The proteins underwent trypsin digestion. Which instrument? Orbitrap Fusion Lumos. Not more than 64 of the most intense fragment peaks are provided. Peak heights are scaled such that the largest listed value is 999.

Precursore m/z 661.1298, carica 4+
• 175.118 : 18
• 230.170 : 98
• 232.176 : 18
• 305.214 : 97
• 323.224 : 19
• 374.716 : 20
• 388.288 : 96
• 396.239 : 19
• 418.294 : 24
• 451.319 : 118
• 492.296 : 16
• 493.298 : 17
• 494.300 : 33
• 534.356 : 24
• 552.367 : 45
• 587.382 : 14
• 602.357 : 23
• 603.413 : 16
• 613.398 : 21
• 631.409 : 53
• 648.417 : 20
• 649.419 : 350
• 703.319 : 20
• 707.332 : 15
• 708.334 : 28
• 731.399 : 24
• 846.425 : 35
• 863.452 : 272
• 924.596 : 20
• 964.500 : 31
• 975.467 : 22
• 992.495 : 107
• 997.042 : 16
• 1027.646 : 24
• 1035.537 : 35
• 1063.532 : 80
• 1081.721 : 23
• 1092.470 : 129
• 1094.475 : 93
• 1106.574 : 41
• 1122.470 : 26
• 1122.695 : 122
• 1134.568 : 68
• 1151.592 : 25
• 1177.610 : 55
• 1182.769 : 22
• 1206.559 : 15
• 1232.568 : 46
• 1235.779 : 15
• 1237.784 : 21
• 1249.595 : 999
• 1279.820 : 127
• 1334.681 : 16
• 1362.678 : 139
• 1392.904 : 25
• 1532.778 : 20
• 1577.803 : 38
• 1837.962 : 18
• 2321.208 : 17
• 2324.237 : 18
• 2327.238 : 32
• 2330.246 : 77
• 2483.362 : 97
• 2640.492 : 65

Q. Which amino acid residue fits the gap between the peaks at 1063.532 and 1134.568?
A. The spacing of 71.036 matches alanine (A), whose residue mass is 71.037.

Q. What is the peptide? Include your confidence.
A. {"[TMTpro]-RSAEDEAADLPTK[TMTpro]PTK[TMTpro]": 0.99}

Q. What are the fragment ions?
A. 451.319 -> y1 | 552.367 -> y2 | 649.419 -> y3 | 1081.721 -> y4 | 1182.769 -> y5 | 1279.820 -> y6 | 1392.904 -> y7 | 374.716 -> b4^2+ | 863.452 -> b5 | 992.495 -> b6 | 1063.532 -> b7 | 1134.568 -> b8 | 1249.595 -> b9 | 1362.678 -> b10 | 997.042 -> b13^2+ | 534.356 -> y2-H2O | 631.409 -> y3-H2O | 602.357 -> b3-NH3 | 731.399 -> b4-NH3 | 846.425 -> b5-NH3 | 975.467 -> b6-NH3 | 1232.568 -> b9-NH3 | 964.500 -> a6 | 1035.537 -> a7 | 1106.574 -> a8 | 1334.681 -> a10 | 305.214 -> intact tag